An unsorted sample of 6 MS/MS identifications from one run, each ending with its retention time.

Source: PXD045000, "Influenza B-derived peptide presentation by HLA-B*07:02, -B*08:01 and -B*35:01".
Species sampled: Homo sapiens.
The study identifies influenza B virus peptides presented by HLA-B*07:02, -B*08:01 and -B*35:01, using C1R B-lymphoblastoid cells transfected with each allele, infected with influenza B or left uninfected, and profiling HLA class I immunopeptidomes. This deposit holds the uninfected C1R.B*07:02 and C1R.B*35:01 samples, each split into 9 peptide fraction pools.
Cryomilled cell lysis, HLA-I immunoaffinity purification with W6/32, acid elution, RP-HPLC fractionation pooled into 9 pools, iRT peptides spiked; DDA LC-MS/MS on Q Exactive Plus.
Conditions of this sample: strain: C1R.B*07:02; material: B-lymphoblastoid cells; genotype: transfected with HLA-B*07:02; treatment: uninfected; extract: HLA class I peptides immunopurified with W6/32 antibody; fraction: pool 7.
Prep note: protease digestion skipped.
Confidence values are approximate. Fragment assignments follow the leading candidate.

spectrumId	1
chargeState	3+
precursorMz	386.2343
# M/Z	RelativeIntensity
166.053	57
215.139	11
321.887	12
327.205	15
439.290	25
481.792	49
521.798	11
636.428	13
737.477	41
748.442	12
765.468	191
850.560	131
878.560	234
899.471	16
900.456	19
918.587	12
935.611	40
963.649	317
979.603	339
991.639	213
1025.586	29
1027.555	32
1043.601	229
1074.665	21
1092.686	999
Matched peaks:
166.053,y1+ +M[+15.9949]
1043.601,y8+
636.428,b5+
765.468,b6+ +E
878.560,b7+ +I
991.639,b8+ +L
215.139,y2-CH4SO+
979.603,y8-CH4SO+
1025.586,y8-H2O+
748.442,b6-NH3+
737.477,a6+
850.560,a7+
963.649,a8+
Possible identities:
1. IPRLREILM[+15.9949] [high, 99%]
Eluted at 40.5 min

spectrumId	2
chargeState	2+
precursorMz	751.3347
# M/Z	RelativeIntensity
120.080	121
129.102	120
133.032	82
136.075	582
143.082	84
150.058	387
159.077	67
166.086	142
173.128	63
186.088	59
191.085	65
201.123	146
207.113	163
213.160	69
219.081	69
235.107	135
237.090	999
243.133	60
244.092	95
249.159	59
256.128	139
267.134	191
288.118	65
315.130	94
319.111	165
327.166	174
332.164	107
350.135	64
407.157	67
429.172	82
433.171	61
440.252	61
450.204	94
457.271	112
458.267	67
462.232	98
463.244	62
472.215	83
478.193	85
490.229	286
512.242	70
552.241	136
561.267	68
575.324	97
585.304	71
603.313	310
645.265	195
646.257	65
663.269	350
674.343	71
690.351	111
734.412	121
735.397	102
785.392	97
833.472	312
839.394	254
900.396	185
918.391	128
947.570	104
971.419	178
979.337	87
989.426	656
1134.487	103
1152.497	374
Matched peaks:
150.058,y1+ +M
237.090,y2+ +S
839.394,y8+
235.107,b2+ +AY
350.135,b3+ +D
407.157,b4+ +G
478.193,b5+ +A
663.269,b7+ +GQ
918.391,b10+ +PSA
989.426,b11+ +A
1152.497,b12+ +Y
219.081,y2-H2O+
332.164,y3-H2O+
645.265,b7-H2O+
971.419,b11-H2O+
1134.487,b12-H2O+
207.113,a2+
143.082,int AA
159.077,int SA
173.128,int LS-CO
186.088,int GQ
201.123,int LS
244.092,int DGA
256.128,int PSA
327.166,int PSAA
490.229,int PSAAY
603.313,int PSAAYL
136.075,imm. Y
Possible identities:
1. AYDGAGQPSAAYLSM [high, 99%]
Eluted at 59.2 min

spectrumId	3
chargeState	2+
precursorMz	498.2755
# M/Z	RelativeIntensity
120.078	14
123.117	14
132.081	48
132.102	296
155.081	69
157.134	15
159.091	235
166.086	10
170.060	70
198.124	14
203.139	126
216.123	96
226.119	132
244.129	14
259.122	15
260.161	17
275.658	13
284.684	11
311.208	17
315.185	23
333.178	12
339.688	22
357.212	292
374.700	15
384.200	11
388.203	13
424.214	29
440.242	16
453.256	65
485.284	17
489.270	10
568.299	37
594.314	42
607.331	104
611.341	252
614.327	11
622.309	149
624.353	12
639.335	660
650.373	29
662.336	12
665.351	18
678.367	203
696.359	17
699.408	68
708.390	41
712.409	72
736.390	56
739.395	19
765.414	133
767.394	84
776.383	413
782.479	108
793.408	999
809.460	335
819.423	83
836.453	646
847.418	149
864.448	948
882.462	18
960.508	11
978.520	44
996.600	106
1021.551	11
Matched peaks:
132.102,y1+ +L
203.139,y2+ +A
260.161,y3+ +G
357.212,y4+ +P
712.409,y8+
809.460,y9+ +P
440.242,b3+ +WPR
568.299,b5+ +AG
639.335,b6+ +A
736.390,b7+ +P
793.408,b8+ +G
864.448,b9+ +A
622.309,b6-NH3+
776.383,b8-NH3+
388.203,b8-H2O++
847.418,b9-NH3+
424.214,b9-NH3++
611.341,a6+
708.390,a7+
765.414,a8+
836.453,a9+
489.270,parent-H2O++
155.081,int PG
226.119,int GAP
453.256,int PRAGA
159.091,imm. W
Possible identities:
1. WPRAGAPGAL [high, 99%]
Eluted at 39.6 min

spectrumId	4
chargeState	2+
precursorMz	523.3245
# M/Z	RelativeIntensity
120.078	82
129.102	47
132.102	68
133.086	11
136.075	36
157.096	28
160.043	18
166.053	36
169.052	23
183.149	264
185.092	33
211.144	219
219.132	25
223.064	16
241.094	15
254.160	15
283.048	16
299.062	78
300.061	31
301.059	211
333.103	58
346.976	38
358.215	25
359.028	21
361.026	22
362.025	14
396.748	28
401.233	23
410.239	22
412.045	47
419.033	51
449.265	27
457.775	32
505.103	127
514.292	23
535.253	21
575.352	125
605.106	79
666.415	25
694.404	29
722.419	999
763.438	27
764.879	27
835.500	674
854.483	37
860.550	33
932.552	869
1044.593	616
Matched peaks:
132.102,y1+ +I
219.132,y2+ +S
575.352,y5+ +SRL
722.419,y6+ +F
835.500,y7+ +I
932.552,y8+ +P
211.144,b2+ +LP
457.775,b8++
449.265,b8-NH3++
183.149,a2+
358.215,int PIF
120.078,imm. F
Possible identities:
1. LPIFSRLSI [high, 99%]
Eluted at 62.3 min

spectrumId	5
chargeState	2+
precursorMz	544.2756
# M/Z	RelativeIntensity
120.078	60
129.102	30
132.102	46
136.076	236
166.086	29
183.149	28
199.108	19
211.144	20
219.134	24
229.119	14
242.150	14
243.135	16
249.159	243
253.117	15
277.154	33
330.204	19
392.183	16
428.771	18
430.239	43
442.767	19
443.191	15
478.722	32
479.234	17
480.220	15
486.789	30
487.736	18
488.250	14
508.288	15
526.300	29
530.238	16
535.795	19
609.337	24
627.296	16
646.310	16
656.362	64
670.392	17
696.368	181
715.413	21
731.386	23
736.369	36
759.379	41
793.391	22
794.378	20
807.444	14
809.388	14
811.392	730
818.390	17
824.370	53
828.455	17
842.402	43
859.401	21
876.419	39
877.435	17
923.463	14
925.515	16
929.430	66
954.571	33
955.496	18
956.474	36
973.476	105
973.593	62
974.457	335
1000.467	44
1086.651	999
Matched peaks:
166.086,y1+ +F
253.117,y2+ +S
508.288,y4+ +RV
609.337,y5+ +T
696.368,y6+ +S
811.392,y7+ +D
974.457,y8+ +Y
487.736,y8++
277.154,b2+ +LY
392.183,b3+ +D
736.369,b6+ +STR
793.391,y7-H2O+
794.378,y7-NH3+
478.722,y8-H2O++
818.390,b7-NH3+
249.159,a2+
120.078,imm. F
136.076,imm. Y
Possible identities:
1. LYDSTRVSF [high, 99%]
Eluted at 42.8 min

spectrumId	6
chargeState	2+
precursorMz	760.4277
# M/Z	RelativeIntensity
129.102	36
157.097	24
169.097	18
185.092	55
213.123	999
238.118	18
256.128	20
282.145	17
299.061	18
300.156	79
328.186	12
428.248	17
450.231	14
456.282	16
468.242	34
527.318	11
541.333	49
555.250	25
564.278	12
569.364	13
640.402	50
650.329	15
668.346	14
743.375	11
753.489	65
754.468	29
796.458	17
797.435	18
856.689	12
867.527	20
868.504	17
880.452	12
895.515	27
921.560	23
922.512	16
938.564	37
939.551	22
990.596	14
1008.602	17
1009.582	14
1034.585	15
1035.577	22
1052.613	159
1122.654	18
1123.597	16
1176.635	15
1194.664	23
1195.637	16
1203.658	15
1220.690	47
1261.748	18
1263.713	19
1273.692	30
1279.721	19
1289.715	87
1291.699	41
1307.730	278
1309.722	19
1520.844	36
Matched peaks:
213.123,y2+ +PP
300.156,y3+ +S
468.242,y5+ +PA
880.452,y9+
428.248,b4+
541.333,b5+ +I
640.402,b6+ +V
753.489,b7+ +I
867.527,b8+ +N
938.564,b9+ +A
1052.613,b10+ +N
1220.690,b12+ +PA
1307.730,b13+ +S
282.145,y3-H2O+
450.231,y5-H2O+
564.278,y6-H2O+
1035.577,b10-NH3+
1203.658,b12-NH3+
1289.715,b13-H2O+
157.097,int SP-CO
169.097,int PA
185.092,int SP
238.118,int PAS-H2O
256.128,int PAS
328.186,int DIV
456.282,int KDIV
Possible identities:
1. ALKDIVINANPASPP [high, 99%]
Eluted at 50.3 min